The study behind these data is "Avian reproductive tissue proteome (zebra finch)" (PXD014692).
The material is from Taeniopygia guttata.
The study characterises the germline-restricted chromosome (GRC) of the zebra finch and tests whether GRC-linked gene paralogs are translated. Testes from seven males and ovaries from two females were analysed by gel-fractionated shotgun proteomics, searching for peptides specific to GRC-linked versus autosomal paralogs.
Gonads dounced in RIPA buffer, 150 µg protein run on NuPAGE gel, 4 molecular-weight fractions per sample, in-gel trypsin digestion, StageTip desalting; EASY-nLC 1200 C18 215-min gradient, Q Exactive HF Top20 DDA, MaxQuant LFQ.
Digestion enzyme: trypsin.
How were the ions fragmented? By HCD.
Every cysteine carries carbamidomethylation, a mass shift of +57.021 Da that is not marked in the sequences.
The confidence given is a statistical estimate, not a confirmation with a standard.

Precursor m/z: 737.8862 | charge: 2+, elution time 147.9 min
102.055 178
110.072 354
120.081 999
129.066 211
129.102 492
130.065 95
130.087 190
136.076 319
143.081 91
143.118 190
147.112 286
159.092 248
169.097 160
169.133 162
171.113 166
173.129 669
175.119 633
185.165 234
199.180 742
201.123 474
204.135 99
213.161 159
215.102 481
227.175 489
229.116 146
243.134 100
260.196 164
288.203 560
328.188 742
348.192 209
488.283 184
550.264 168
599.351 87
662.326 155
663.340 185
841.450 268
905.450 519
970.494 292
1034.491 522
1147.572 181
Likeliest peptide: VDLLENQLM(ox)DLR
Conf.: high
Close rivals: n/a
Molecular formula: C62H107N17O22S | Error: +5.5 ppm | Matched intensity: 37% | Bonds covered: 7 of 11 | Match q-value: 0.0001 | Protein match: Glutathione S-transferase (LOC115490595, A0A674HGQ1) | Protein positions: 208-219 | Observed mass: 1473.758 Da
Identified fragments:
102.055 178 Imm-E
110.072 354 ?
120.081 999 ?
129.066 211 ?
129.102 492 ?
130.065 95 ?
130.087 190 ?
136.076 319 ?
143.081 91 ?
143.118 190 ?
147.112 286 ?
159.092 248 ?
169.097 160 ?
169.133 162 ?
171.113 166 ?
173.129 669 ?
175.119 633 y1
185.165 234 ?
199.180 742 ?
201.123 474 ?
204.135 99 ?
213.161 159 ?
215.102 481 b2
227.175 489 ?
229.116 146 ?
243.134 100 ?
260.196 164 ?
288.203 560 y2
328.188 742 b3
348.192 209 ?
488.283 184 ?
550.264 168 y4
599.351 87 y5-CH4SO
662.326 155 ?
663.340 185 ?
841.450 268 y7-CH4SO
905.450 519 y7
970.494 292 y8-CH4SO
1034.491 522 y8
1147.572 181 y9